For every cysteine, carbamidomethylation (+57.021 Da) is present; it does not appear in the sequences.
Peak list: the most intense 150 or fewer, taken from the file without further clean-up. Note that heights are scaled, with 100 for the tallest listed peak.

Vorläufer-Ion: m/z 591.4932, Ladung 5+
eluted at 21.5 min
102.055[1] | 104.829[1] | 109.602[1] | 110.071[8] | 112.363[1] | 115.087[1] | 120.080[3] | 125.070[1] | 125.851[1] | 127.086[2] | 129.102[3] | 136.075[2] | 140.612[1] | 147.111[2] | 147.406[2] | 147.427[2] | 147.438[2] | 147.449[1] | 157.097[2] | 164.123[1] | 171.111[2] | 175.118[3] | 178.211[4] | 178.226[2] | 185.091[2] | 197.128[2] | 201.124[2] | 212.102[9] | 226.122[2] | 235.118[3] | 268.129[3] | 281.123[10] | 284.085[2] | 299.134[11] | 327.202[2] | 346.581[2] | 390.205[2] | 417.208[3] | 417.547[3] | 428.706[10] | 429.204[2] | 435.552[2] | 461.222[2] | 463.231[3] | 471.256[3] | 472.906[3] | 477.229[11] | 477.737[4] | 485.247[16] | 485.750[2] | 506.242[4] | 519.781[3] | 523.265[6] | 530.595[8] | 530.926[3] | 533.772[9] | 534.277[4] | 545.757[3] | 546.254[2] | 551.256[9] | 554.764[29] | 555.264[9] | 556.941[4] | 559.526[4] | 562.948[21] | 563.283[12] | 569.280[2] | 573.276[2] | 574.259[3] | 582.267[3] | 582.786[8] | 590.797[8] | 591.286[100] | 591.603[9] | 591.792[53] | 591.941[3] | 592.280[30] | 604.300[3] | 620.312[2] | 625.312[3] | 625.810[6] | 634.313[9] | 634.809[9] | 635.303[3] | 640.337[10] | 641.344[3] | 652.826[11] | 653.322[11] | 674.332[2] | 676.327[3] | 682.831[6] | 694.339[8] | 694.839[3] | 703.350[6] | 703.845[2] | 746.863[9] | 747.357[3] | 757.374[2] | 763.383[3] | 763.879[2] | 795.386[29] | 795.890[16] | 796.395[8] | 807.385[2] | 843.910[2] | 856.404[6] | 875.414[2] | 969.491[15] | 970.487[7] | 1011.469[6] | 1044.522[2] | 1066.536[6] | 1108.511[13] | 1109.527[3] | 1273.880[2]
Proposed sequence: GSTAHPPHAIPNSPPSTPVPHSM[Oxidation]PPSPSR
Chance of being right: 99%
Mods: oxidation on M23 | Backbone bonds with an ion: 14 of 28 | Neutral mass: 2952.430 Da | Residues the ladder does not order: G1-P6, P7-A9, N12-S13, H21-M23, P24-S28
Fragment annotation:
554.76  y10²⁺
795.39  y15²⁺
562.95  y16³⁺
795.89  y15²⁺+i
485.25  b10²⁺
969.49  b10
1108.51  y10
563.28  y16³⁺+i
652.83  y12²⁺
653.32  y12²⁺+i
299.13  b4-H2O
640.34  y6
428.71  b9²⁺
746.86  y14²⁺
212.10  internal PN
634.81  b13²⁺+i
634.31  b13²⁺
555.26  y10²⁺+i
551.26  b6
533.77  b11²⁺
110.07  immonium H
530.60  y15³⁺
694.34  y13-H2O²⁺
796.40  y15²⁺+2i
970.49  b10+i
625.81  b13-NH3²⁺
856.40  b9
1011.47  y9
523.27  a6
1066.54  b11
682.83  b14²⁺
703.35  y13²⁺
506.24  y9²⁺
534.28  b11²⁺+i
1109.53  y10+i
530.93  y15³⁺+i
625.31  b13-H2O²⁺
175.12  y1
604.30  y11²⁺
747.36  y14²⁺+i
763.38  y15-CH4SO²⁺
694.84  y13-H2O²⁺+i
545.76  y10-H2O²⁺
235.12  internal HP
635.30  b13²⁺+2i
641.34  y6+i
763.88  y15-CH4SO²⁺+i
703.85  y13²⁺+i
485.75  b10²⁺+i
197.13  internal PV
1044.52  y10-CH4SO
435.55  y12³⁺
843.91  y16²⁺
429.20  b9²⁺+i
546.25  y10-H2O²⁺+i
185.09  internal SP
674.33  b14-NH3²⁺
157.10  internal SP-CO

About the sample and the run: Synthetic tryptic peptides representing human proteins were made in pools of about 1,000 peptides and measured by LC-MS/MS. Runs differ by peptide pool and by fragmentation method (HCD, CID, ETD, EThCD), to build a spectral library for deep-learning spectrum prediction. Experimental condition: run type: standard; material: synthetic tryptic peptide pool. The instrument in this experiment was Orbitrap Fusion ETD; ions were fragmented by HCD. Material: synthetic peptides.